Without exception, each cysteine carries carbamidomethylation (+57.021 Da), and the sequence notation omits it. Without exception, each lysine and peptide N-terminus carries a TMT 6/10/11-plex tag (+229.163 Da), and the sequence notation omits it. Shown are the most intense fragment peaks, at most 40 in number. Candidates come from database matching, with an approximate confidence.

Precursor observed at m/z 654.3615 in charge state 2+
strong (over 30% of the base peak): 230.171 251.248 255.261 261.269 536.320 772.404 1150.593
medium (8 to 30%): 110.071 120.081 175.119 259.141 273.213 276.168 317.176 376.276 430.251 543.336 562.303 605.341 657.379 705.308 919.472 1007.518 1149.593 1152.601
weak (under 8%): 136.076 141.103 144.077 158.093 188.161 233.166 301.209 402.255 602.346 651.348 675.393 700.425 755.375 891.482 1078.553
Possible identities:
1. AELNN[+0.9840]FLTR | 99%
Formula: C55[13C]4H95N14[15N]O18; Calculated monoisotopic mass: 1306.7084 Da; Bond coverage: 8 of 8; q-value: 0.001; Species: Mytilus galloprovincialis; Precursor neutral mass: 1306.708 Da
Explained peaks: y1 175.119, y2 276.168, y4 536.320, y5 651.348, y8 1007.518, b1 301.209, b2 430.251, b3 543.336, b4 657.379, b5 772.404, b6 919.472, y1-NH3 158.093, y2-NH3 259.141, y5-H2O++ 317.176, b5-NH3 755.375, a1 273.213, a2 402.255, a6 891.482, immonium F 120.081, whole tag 230.171

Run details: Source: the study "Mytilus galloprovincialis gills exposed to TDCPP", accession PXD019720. Organism(s): Mytilus galloprovincialis. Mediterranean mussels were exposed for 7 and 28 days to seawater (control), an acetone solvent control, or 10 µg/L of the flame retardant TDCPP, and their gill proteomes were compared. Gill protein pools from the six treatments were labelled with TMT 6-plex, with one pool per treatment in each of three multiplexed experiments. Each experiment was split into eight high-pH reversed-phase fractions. The sample: run type: fraction series; material: gills; mixed conditions: control, solvent control (acetone) and TDCPP 10 µg/L at 7 and 28 days; extract: high pH reversed-phase peptide fraction; fraction: fraction 4. Enzyme used for proteolysis: trypsin. Acquisition instrument: LTQ Orbitrap Elite.